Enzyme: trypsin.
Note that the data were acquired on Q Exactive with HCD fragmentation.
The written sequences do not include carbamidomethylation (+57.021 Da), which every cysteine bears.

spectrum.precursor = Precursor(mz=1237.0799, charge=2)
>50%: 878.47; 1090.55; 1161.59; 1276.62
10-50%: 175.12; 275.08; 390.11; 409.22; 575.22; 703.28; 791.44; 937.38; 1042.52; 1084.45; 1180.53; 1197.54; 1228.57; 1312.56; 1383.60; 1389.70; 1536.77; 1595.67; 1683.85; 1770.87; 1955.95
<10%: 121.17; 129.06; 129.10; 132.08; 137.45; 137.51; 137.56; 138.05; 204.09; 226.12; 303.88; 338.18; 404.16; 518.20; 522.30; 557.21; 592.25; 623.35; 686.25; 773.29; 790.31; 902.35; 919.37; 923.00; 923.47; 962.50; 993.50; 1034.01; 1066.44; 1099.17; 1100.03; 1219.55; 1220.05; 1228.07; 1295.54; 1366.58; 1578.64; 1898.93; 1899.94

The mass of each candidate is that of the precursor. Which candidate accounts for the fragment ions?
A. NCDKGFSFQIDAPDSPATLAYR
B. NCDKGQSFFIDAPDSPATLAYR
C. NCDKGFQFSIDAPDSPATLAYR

NCDKGQSFFIDAPDSPATLAYR, choice B. Matching b and y ions: 25 for A, 31 for B and 25 for C.

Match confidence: secure
Assignments: 1161.59 [y11], 1090.55 [y10], 878.47 [y8], 1276.62 [y12], 1228.57 [parent-NH3++], 1389.70 [y13], 1536.77 [y14], 1312.56 [b11], 791.44 [y7], 703.28 [b6], 1955.95 [y18], 1770.87 [y16], 275.08 [b2], 1683.85 [y15], 390.11 [b3], 1383.60 [b12], 409.22 [y3], 175.12 [y1], 1197.54 [b10], 937.38 [b8], 1042.52 [y19++], 575.22 [b5], 1084.45 [b9], 1595.67 [b14], 790.31 [b7], 1228.07 [parent-H2O++], 1295.54 [b11-NH3], 518.20 [b4], 338.18 [y2], 623.35 [y5], 522.30 [y4], 1899.94 [y17 isotope], 993.50 [y9], 1100.03 [y20++], 557.21 [b5-H2O], 686.25 [b6-NH3], 1066.44 [b9-H2O], 1898.93 [y17], 1366.58 [b12-NH3], 919.37 [b8-H2O], 1034.01 [y19-NH3++], 404.16 [internal-CDK], 773.29 [b7-NH3], 1578.64 [b14-NH3]